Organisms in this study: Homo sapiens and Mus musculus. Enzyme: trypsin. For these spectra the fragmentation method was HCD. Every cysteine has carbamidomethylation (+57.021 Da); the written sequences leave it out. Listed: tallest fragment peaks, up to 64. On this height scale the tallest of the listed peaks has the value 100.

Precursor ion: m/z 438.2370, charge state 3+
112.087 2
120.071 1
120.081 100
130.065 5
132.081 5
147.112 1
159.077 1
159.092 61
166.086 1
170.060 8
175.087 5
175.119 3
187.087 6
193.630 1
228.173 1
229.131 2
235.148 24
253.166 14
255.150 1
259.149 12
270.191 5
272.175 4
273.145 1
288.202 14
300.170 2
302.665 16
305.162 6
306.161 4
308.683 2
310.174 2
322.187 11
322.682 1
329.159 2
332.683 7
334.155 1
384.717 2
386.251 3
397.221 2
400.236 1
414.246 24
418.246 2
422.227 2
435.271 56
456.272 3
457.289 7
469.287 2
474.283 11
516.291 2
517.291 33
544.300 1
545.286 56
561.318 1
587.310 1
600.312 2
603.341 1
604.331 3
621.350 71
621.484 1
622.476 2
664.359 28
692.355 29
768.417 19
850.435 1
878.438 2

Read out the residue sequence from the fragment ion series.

Precursor neutral mass is 1311.689 Da (m/z 438.2370, charge state 3+).

y ions: C-terminus first, starting mass water plus a proton (19.018):
y1 166.086: +147.068 = F
y2 322.187: +156.101 = R
y3 435.271: +113.084 = L/I
y4 621.350: +186.079 = W
y5 768.417: +147.067 = F
Subtracting the last y ion from MH+: 544.28 = a stretch that the mass alone does not identify

The b ladder begins at 1.007 (a proton) and is read from the N-terminus:
b2 270.191: +269.184 = a gap that could be L/I + R
b4 414.246: +144.055 = a gap that could be G + S
b5 545.286: +131.040 = M
b6 692.355: +147.069 = F
b7 878.438: +186.083 = W
End of the b ladder to MH+ - H2O: 416.25 = a stretch that the mass alone does not identify

Sequence with mass gaps: [gap 269.184][gap 144.055]MFWLRF. Leu and Ile weigh the same, so both are written L.

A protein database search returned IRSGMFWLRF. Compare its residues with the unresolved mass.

Gap 269.184 -> IR (269.185)
Gap 144.055 -> SG (144.053)
Total: 1311.691 Da calculated, 1311.689 Da from the precursor.

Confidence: 99%
Interpreted peaks:
166.086 → y1
322.187 → y2
435.271 → y3
621.350 → y4
768.417 → y5
384.717 → y5 2+
600.312 → y9 2+
270.191 → b2
414.246 → b4
545.286 → b5
273.145 → b5 2+
692.355 → b6
878.438 → b7
305.162 → y2-NH3
418.246 → y3-NH3
603.341 → y4-H2O
302.665 → y4-NH3 2+
253.166 → b2-NH3
397.221 → b4-NH3
386.251 → a4
517.291 → a5
664.359 → a6
850.435 → a7
272.175 → int. WL-CO
300.170 → int. WL
306.161 → int. FW-CO
334.155 → int. FW
456.272 → int. WLR
112.087 → immonium R-NH3
120.081 → immonium F
159.092 → immonium W